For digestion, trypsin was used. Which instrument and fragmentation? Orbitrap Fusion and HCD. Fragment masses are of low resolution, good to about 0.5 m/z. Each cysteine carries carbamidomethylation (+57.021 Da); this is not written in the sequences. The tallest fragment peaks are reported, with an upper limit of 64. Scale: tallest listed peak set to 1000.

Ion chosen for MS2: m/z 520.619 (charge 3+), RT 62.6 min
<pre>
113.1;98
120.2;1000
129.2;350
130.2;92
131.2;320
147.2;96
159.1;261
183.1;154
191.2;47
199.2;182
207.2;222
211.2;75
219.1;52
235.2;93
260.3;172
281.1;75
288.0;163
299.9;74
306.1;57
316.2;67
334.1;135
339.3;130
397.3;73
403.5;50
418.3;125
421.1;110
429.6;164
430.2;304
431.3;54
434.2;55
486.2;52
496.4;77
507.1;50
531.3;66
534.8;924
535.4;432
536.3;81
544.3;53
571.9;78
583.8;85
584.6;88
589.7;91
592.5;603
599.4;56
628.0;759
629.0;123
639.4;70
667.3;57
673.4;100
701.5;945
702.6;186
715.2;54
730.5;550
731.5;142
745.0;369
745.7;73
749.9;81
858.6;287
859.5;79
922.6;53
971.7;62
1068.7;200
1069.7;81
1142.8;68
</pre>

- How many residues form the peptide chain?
  16 residues long.

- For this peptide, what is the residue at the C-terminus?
  Lysine, i.e. K.

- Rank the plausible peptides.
  ASFADPLKGGADGLLK, near certain, 99%

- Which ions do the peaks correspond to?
  120.2 imm F, 701.5 y14++, 534.8 y11++, 628.0 y13++, 592.5 y12++, 730.5 y8, 745.0 y15++, 129.2 y1-H2O, 131.2 a2, 430.2 y4 or y9++, 858.6 y9, 159.1 b2, 1068.7 y11, 260.3 y2, 731.5 y8 13C, 673.4 y7, 147.2 y1, 1069.7 y11 13C, 859.5 y9 13C, 971.7 y10, 306.1 b3, 599.4 y6-NH3

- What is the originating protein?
  Toluene tolerance protein (BK022_15505, A0A1S1P7T9), residues 174 to 189 (shared; other genes: 1).

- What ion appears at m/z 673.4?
  m/z 673.4: y7, the last 7 residues (GADGLLK), charge 1+.

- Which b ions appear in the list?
  b2 and b3.

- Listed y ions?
  y1, y2, y7, y8, y9, y10, y11, y12, y13, y14 and y15.